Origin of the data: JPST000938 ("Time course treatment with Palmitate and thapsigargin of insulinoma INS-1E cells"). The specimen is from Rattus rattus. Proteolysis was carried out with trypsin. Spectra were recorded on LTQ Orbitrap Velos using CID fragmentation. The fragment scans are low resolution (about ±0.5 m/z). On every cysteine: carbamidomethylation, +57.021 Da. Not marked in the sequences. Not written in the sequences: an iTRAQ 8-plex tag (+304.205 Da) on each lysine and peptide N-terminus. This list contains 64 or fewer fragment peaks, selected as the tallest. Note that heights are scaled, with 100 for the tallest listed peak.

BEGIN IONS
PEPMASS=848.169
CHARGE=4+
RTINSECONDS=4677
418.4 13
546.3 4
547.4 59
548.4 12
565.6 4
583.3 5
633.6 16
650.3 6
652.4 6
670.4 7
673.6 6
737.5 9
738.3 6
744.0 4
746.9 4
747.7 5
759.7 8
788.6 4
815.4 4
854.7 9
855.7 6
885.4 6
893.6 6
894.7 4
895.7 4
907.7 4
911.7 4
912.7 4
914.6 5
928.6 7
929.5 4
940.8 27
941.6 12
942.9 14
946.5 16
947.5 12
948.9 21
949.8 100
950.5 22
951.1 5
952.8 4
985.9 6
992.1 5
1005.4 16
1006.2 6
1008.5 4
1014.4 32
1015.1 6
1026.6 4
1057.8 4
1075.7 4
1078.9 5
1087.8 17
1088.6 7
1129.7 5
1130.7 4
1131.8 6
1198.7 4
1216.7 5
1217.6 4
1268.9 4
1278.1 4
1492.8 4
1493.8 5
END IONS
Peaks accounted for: b1+ (418.4), b2+ (547.4), b2+ M+1 (548.4), y17+++ (633.6), y5+ (650.3), y6+ (737.5), y13++ (744.0), b5+ (854.7), b5+ M+1 (855.7), b6+ (911.7), y17-H2O++ (940.8), y25-H2O+++ or y25-NH3+++ (942.9), y25+++ (948.9), y17++ (949.8), b14++ (952.8), y18-H2O++ or y18-NH3++ (1005.4), y9+ (1008.5), y18++ (1014.4), y19++ (1087.8), b7+ (1129.7), b7+ M+1 (1130.7), b8-H2O+ (1198.7), b8+ (1216.7), b8+ M+1 (1217.6), b10+ (1492.8)
Proposed peptides:
#1 IEPPLGW[Dioxidation]SFEPTNVELHVDGVSDVCTR (prob. 90%)
Monoisotopic mass: 3388.6552 Da
Share of listed intensity explained: 62%
Observed mass: 3388.647 Da
Stretches of unproven order: P3-L5, P11-V14, E15-V18, D19-V21, D23-R27